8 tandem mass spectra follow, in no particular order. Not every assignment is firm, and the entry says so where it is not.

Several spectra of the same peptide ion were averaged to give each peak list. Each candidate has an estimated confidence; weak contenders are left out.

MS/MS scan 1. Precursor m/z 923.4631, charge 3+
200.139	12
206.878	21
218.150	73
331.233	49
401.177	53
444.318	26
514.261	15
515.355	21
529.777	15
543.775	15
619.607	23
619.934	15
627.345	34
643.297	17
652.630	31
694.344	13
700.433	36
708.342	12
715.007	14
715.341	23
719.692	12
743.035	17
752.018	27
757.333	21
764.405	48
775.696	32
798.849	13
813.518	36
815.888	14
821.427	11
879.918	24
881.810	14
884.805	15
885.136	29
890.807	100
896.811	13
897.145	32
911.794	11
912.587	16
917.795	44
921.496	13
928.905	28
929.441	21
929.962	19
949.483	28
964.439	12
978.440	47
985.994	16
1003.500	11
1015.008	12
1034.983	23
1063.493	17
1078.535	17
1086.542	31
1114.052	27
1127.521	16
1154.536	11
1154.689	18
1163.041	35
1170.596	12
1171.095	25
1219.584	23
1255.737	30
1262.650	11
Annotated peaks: y2 218.150, y3 331.233, y4 444.318, y5 515.355, y7 700.433, y2-H2O 200.139, prec-NH3³⁺ 917.795
Leading candidate: MGMGQSGVGALFN[+0.9840]GIN[+0.9840]ALNAYNAALLAK
Estimated confidence: very weak
Other contenders: MGMGQSGVGALFN[+0.9840]GINALN[+0.9840]AYNAALLAK, very weak; MGMGQSGVGALFNGIN[+0.9840]ALN[+0.9840]AYNAALLAK, very weak

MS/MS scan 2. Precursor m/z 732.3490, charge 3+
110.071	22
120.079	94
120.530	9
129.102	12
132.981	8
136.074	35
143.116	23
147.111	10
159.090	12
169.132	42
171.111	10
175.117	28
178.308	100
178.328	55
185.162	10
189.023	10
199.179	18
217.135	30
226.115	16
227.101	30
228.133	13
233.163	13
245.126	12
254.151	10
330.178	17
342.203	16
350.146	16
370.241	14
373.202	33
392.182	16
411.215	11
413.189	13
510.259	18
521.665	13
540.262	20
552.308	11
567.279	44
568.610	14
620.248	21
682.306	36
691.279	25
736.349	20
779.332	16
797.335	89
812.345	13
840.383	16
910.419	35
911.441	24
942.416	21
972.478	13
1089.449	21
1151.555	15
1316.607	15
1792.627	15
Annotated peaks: y1 175.117, y4 510.259, y5 567.279, y6 682.306, y7 797.335, y8 910.419, b2 245.126, y7-H2O 779.332, a2 217.135, internal-EVL 342.203, internal-PELA 411.215, internal-PELAE 540.262, immonium Y 136.074, immonium W 159.090
Leading candidate: LMPELAESWEVLDN[+0.9840]GATYR
Estimated confidence: strong
Modified residues: deamidation on N14; Chemical formula: C97H147N23O33S; Monoisotopic mass: 2194.0252 Da; Backbone bonds with an ion: 7 of 18; Source protein: Probable ABC transporter periplasmic-binding protein SapA (sapA, Q47622); Position in protein: 79-97; Species: Escherichia coli; Order taken from the database: L1-M2, P3-V11, A16-Y18

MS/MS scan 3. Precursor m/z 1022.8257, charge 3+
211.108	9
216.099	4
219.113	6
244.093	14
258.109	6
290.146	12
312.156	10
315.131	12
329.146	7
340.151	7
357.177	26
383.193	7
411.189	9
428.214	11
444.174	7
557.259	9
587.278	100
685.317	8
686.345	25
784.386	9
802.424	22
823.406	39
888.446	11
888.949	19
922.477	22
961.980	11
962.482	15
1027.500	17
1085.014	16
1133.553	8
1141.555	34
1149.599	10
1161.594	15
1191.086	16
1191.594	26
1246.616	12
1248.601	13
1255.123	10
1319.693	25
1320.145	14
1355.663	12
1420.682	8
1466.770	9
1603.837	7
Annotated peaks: y2 290.146, y5 587.278, y6 686.345, y7 823.406, y8 922.477, y10 1149.599, y13 1466.770, y14 1603.837, y14²⁺ 802.424, y16²⁺ 888.446, y17²⁺ 961.980, y18²⁺ 1027.500, y19²⁺ 1085.014, y20²⁺ 1141.555, y23²⁺ 1320.145, y24²⁺ 1355.663, b3 357.177, b4 428.214, b5 557.259, y22-H2O²⁺ 1246.616, b2-NH3 211.108, b3-NH3 340.151, b4-NH3 411.189, internal-NE-CO 216.099, internal-NE 244.093, internal-NEA 315.131, internal-NEAE 444.174, y16²⁺+i 888.949, y17²⁺+i 962.482
Leading candidate: LNEAEQ[+0.9840]VLDMFGDHFGLNIVHVPAEDR
Estimated confidence: moderate
Other contenders: LN[+0.9840]EAEQVLDMFGDHFGLNIVHVPAEDR, very weak
Source protein: GMP synthase [glutamine-hydrolyzing] (guaA, P04079); Position in protein: 267-293; Species: Escherichia coli

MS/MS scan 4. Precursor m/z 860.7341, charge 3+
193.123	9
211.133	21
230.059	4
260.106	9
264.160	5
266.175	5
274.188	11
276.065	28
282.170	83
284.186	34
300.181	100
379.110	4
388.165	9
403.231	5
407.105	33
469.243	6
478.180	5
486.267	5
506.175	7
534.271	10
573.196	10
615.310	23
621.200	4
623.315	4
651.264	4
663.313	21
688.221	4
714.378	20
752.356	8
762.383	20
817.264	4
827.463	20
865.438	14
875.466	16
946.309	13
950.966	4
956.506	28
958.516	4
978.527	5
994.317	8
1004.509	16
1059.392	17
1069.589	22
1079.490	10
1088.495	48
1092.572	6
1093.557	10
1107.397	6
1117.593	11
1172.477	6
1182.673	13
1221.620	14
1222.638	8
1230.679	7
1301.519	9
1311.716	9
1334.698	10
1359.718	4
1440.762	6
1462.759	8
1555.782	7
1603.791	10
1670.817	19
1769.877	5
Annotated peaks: y2 274.188, y3 403.231, y4 534.271, y5 663.313, y6 762.383, y7 875.466, y8 1004.509, y9 1117.593, y10 1230.679, y11 1359.718, y13 1603.791
Leading candidate: LN[+0.9840]KC[+57.0215]DMVDDEELLELVEMEVR
Estimated confidence: strong
Modified residues: deamidation on N2 and carbamidomethylation on C4; Chemical formula: C107H178N26O41S3; Monoisotopic mass: 2579.1805 Da; Backbone bonds with an ion: 11 of 20; Order taken from the database: L1-D8, D9-E10, V20-R21

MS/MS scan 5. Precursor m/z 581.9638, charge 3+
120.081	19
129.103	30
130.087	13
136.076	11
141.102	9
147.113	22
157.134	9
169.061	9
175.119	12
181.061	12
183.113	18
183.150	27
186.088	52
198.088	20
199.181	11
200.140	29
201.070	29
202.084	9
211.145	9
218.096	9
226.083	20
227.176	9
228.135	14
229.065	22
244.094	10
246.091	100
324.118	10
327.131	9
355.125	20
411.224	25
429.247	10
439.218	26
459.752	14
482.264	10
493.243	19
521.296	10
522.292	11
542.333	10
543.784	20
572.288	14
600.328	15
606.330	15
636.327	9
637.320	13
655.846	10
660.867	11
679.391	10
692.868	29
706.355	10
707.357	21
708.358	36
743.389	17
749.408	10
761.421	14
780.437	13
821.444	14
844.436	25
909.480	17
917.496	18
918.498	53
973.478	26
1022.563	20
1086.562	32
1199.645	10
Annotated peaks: y1 147.113, y5 493.243, y6 606.330, y7 743.389, y8 844.436, y9 973.478, y10 1086.562, y10²⁺ 543.784, y11 1199.645, y11²⁺ 600.328, y13²⁺ 692.868, y14²⁺ 749.408, y1-H2O 129.103, y1-NH3 130.087, y2-H2O 200.140, y5-CH4SO 429.247, y6-CH4SO 542.333, y7-CH4SO 679.391, y8-CH4SO 780.437, y9-CH4SO 909.480, y10-CH4SO 1022.563, y12-NH3²⁺ 655.846, y13-CH4SO²⁺ 660.867, b2-H2O 229.065
Leading candidate: MN[+0.9840]IGQILETHLGM[+15.9949]AAK
Estimated confidence: very strong
Modified residues: deamidation on N2 and oxidation on M13; Chemical formula: C74H126N20O24S2; Monoisotopic mass: 1742.8695 Da; Backbone bonds with an ion: 10 of 15; Source protein: DNA-directed RNA polymerase subunit beta (rpoB, P0A8V2); Position in protein: 1107-1122; Species: Escherichia coli; Order taken from the database: M1-N2, G4-Q5, G12-A15

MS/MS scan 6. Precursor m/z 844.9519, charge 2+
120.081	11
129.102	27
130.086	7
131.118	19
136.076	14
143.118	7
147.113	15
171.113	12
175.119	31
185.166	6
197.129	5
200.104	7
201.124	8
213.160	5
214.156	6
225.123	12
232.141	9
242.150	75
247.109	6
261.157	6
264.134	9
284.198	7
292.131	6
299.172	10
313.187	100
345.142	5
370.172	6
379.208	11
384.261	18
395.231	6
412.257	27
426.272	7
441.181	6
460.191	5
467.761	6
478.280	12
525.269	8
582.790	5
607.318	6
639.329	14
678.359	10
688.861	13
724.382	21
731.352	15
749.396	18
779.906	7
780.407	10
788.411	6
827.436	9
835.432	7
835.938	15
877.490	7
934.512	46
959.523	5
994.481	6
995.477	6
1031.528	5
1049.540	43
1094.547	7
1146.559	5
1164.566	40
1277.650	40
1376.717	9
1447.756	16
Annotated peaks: y1 175.119, y2 232.141, y3 379.208, y4 478.280, y5 607.318, y6 678.359, y7 749.396, y8 877.490, y9 934.512, y9²⁺ 467.761, y10 1049.540, y10²⁺ 525.269, y11 1164.566, y11²⁺ 582.790, y12 1277.650, y12²⁺ 639.329, y13 1376.717, y13²⁺ 688.861, y14 1447.756, y14²⁺ 724.382, y15²⁺ 788.411, b2 242.150, b3 313.187, b4 412.257, y10-H2O 1031.528, y11-H2O 1146.559, b2-NH3 225.123, b4-NH3 395.231, a2 214.156, a4 384.261, internal-AV-CO 143.118, internal-AV 171.113, internal-VL-CO 185.166, internal-QA 200.104, internal-VL 213.160, internal-AVL 284.198, internal-QAV 299.172, immonium F 120.081
Leading candidate: LQAVLDN[+0.9840]GKAAEVFGR
Estimated confidence: very strong
Modified residues: deamidation on N7; Chemical formula: C74H121N21O24; Monoisotopic mass: 1687.8893 Da; Backbone bonds with an ion: 15 of 15; Source protein: Thymidine phosphorylase (deoA, P07650); Position in protein: 300-315; Species: Escherichia coli; Order taken from the database: none

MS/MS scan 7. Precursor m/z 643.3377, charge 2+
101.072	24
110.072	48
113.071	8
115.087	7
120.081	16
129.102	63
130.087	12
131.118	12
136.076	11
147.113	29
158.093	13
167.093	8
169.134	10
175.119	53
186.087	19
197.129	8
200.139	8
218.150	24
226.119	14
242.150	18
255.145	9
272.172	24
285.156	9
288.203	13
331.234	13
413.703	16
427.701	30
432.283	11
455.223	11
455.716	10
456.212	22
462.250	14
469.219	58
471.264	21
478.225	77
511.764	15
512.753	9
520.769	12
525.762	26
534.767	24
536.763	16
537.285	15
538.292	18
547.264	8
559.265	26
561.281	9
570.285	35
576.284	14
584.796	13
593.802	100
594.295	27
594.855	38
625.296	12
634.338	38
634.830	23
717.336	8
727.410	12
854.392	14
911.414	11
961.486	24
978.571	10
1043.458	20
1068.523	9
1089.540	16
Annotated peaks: y1 147.113, y2 218.150, y3 331.234, y4 432.283, y7 727.410, b5 559.265, b7 717.336, b8 854.392, b8²⁺ 427.701, b9²⁺ 478.225, b10 1068.523, b10²⁺ 534.767, b11²⁺ 570.285, y1-H2O 129.102, y1-NH3 130.087, y2-H2O 200.139, b9-H2O²⁺ 469.219, b10-H2O²⁺ 525.762, b11-H2O²⁺ 561.281, prec-H2O²⁺ 634.338, prec-NH3²⁺ 634.830, immonium H 110.072
Leading candidate: MGVRN[+0.9840]SAHTLAK
Estimated confidence: very strong
Modified residues: deamidation on N5; Chemical formula: C53H92N18O17S; Monoisotopic mass: 1284.6609 Da; Backbone bonds with an ion: 6 of 11; Source protein: Uncharacterized protein YbiB (ybiB, P30177); Position in protein: 175-186; Species: Escherichia coli; Order taken from the database: M1-N5, S6-A7

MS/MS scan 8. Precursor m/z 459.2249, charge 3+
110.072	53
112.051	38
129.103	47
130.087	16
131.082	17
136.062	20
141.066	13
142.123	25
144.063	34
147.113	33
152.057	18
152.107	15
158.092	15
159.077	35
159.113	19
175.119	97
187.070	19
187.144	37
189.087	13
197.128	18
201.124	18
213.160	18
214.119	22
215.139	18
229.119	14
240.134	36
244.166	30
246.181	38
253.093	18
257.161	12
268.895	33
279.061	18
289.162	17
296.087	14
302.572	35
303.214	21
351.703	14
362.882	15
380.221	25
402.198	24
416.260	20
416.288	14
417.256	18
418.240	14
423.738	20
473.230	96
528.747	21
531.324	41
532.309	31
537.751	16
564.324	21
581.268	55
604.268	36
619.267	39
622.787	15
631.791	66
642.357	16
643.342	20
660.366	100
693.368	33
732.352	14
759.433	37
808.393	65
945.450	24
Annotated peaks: y1 175.119, y2 289.162, y3 417.256, y4 564.324, y5 693.368, y6 808.393, y7 945.450, y7²⁺ 473.230, y8²⁺ 537.751, y9²⁺ 581.268, y10²⁺ 631.791, b2 215.139, y1-NH3 158.092, y8-H2O²⁺ 528.747, y10-H2O²⁺ 622.787, b2-H2O 197.128, a2 187.144, immonium H 110.072
Leading candidate: LTSEHDEFKNR
Estimated confidence: very strong
Modified residues: none; Chemical formula: C58H90N18O21; Monoisotopic mass: 1374.6528 Da; Backbone bonds with an ion: 10 of 10; Order taken from the database: none

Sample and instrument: Species: Escherichia coli. Acquired with HCD fragmentation.